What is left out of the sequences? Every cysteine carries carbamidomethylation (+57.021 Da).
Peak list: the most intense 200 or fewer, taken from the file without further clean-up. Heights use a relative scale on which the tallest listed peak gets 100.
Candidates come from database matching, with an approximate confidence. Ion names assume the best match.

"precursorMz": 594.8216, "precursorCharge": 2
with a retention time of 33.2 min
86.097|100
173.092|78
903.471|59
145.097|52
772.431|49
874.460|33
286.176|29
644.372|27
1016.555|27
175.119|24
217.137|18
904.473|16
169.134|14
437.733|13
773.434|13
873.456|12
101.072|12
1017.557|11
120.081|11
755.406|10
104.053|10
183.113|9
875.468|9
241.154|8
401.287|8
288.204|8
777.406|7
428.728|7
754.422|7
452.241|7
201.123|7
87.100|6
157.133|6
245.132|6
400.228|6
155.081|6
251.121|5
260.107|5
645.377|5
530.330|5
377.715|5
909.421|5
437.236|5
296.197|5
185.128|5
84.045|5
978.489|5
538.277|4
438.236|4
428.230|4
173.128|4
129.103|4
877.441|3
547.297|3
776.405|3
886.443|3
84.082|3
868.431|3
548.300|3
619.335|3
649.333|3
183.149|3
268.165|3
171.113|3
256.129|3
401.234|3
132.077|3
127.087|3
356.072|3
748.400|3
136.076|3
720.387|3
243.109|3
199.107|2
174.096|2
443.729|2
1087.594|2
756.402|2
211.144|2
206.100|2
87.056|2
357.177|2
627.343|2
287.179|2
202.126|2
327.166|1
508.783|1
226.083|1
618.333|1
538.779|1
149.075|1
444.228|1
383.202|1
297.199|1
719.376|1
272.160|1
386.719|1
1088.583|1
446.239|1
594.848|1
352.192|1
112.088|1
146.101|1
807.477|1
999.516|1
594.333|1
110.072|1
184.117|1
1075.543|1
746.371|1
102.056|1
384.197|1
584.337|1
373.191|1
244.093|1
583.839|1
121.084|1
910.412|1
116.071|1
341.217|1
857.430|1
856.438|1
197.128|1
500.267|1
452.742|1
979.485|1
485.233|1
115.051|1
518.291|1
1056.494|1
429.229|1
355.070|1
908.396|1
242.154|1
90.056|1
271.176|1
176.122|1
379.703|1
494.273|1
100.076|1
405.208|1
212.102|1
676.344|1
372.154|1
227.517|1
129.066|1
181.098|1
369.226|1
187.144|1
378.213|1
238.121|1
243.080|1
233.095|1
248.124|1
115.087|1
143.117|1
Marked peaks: 175.119: y1, 288.204: y2, 401.287: y3, 530.330: y4, 644.372: y5, 772.431: y6, 386.719: y6²⁺, 903.471: y7, 452.241: y7²⁺, 1016.555: y8, 508.783: y8²⁺, 1087.594: y9, 173.092: b2, 286.176: b3, 271.176: y2-NH3, 627.343: y5-NH3, 754.422: y6-H2O, 755.406: y6-NH3, 377.715: y6-H2O²⁺, 886.443: y7-NH3, 443.729: y7-NH3²⁺, 500.267: y8-NH3²⁺, 155.081: b2-H2O, 268.165: b3-H2O, 145.097: a2, 157.133: int. AL-CO, 185.128: int. AL, 217.137: int. LM-CO, 226.083: int. NE-H2O, 243.109: int. QN, 244.093: int. NE, 245.132: int. LM, 260.107: int. MQ, 357.177: int. NEL, 372.154: int. QNE, 373.191: int. LMQ, 444.228: int. ALMQ, 485.233: int. QNEL, 84.045: imm(E-H2O), 86.097: imm(L/I), 87.056: imm(N), 101.072: imm(Q), 102.056: imm(E), 104.053: imm(M), 112.088: imm(R-NH3), 87.100: imm(L/I) M+1, 146.101: a2 M+1, 174.096: b2 M+1, 176.122: y1 M+1, 287.179: b3 M+1, 378.213: y6-H2O²⁺ M+1, 452.742: y7²⁺ M+1, 645.377: y5 M+1, 756.402: y6-NH3 M+1, 773.434: y6 M+1, 904.473: y7 M+1, 1017.557: y8 M+1
Top hit: TALMQNELIR
Confidence: firm, 99%
Lower-ranked matches: -
Modifications: none | Chemical formula: C50H89N15O16S | Theoretical neutral mass: 1187.6332 Da | Mass error: -3.9 ppm | Backbone bonds with an ion: 9 of 9 | Protein: DUF1302 domain-containing protein (MXAN_2659, Q1D8Z5) | Species: Myxococcus xanthus | Measured neutral mass: 1187.629 Da | Residues whose order the peaks leave open: none

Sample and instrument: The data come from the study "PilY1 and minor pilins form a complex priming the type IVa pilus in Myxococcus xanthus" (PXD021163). In terms of species, the sample is from Myxococcus xanthus DK 1622. Sample conditions: strain: DK1622 derivative. The proteins underwent trypsin digestion. Spectra from Q Exactive.